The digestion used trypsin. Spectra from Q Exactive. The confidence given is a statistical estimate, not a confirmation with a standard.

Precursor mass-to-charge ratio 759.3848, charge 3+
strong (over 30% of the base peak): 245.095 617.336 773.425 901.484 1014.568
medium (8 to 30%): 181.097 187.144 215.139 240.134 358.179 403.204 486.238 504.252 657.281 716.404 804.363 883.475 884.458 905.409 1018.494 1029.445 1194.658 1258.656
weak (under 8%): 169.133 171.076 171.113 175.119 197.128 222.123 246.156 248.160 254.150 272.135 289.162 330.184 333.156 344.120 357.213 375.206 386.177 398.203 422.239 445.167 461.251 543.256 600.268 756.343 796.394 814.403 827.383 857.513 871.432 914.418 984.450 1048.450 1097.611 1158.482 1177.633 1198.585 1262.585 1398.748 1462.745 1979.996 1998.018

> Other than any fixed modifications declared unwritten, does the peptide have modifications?
Yes, it is modified: oxidation on M12.

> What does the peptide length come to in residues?
Its length is 21 residues.

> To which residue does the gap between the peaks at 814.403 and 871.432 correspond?
For a gap of 57.029, the match is glycine (G), with residue mass 57.021.

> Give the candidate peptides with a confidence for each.
ITGGNDKQGFPM(ox)IQGVLTNNR, probability 98%

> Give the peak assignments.
773.425,y7
901.484,y8
617.336,y5
245.095,internal PM(ox)
1014.568,y9
1194.658,y11-CH4SO
504.252,y4
1258.656,y11
187.144,a2
1018.494,b10
215.139,b2
884.458,y8-NH3
716.404,y6
358.179,internal PM(ox)I
486.238,y4-H2O
883.475,y8-H2O
403.204,y3
175.119,y1
344.120,internal GGND
1097.611,y10-CH4SO
1398.748,y13-CH4SO
461.251,internal KQGF
1198.585,b12-CH4SO
333.156,internal QGF
814.403,b8
197.128,b2-H2O
254.150,b3-H2O
272.135,y2-NH3
1462.745,y13
796.394,b8-H2O
386.177,y3-NH3
871.432,b9
543.256,internal PM(ox)IQG
1998.018,y19-CH4SO
289.162,y2
1262.585,b12

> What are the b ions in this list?
b2, b8, b9, b10 and b12.

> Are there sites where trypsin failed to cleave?
1; cleavage was missed after K7.